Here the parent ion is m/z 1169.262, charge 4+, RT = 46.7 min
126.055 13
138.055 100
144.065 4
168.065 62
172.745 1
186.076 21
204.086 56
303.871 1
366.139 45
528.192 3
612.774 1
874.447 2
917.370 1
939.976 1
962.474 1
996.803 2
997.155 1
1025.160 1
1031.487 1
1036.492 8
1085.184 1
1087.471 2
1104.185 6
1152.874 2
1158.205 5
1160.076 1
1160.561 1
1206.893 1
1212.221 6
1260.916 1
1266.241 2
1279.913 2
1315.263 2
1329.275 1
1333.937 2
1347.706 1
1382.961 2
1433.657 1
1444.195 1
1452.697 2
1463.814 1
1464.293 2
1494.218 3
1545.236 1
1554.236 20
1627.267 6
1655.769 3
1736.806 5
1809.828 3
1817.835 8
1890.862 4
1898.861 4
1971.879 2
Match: no reliable match
Measured neutral mass: 4673.019 Da

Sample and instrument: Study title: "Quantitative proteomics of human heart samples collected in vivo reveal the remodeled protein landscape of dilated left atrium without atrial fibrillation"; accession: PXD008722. Taxon: Homo sapiens. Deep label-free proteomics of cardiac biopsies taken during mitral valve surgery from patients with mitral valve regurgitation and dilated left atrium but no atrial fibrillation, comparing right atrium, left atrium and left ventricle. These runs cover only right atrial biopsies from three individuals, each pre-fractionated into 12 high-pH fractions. Conditions of this sample: material: right atrium biopsy; clinical group: mitral valve regurgitation; fraction: 9. The protease used was trypsin. The fragmentation method was HCD, and the measurements were made on Q Exactive.